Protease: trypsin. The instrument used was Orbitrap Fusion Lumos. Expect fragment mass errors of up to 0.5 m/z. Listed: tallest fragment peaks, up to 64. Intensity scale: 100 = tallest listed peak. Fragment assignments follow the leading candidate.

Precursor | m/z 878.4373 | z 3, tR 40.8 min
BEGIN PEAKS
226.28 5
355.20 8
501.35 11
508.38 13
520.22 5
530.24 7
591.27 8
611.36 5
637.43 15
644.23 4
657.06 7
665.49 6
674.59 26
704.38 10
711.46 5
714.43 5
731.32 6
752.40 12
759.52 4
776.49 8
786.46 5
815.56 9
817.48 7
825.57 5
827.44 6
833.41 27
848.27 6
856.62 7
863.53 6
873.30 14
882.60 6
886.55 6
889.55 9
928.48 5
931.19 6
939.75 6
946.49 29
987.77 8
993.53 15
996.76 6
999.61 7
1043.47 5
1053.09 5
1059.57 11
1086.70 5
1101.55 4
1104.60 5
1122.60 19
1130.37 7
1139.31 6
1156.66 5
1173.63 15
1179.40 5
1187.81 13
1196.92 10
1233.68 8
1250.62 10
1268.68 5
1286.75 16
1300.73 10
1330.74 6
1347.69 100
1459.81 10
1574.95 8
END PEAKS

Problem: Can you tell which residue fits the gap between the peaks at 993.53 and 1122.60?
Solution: Gap: 129.07 | Match: glutamate (E) | Residue mass: 129.04

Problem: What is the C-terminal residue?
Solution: Arginine, symbol R.

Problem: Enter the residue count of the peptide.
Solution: The peptide is 22 residues long.

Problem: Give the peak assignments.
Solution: y4 (508.38) | b4 (520.22) | b5 (591.27) | y5 (637.43) | y11-H2O²⁺ (665.49) | y11²⁺ (674.59) | b6 (704.38) | y6 (752.40) | b7 (833.41) | y7-NH3 (863.53) | b8-H2O (928.48) | b8 (946.49) | y8 (993.53) | b9 (1059.57) | y9-H2O (1104.60) | y9 (1122.60) | b10-NH3 (1156.66) | b10 (1173.63) | y10-NH3 (1233.68) | y10 (1250.62) | b11-H2O (1268.68) | b11 (1286.75) | y11-NH3 (1330.74) | y11 (1347.69) | y13 (1574.95)

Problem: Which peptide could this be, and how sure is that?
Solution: C(cam)PFDAIEIINLPQELQDEPVHR (confident)

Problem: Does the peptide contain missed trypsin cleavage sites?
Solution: No site was missed.

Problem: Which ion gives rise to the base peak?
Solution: That's y11 at m/z 1347.69, in other words the last 11 residues (PQELQDEPVHR), charge 1+.

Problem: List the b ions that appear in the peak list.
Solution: b4, b5, b6, b7, b8, b9, b10 and b11.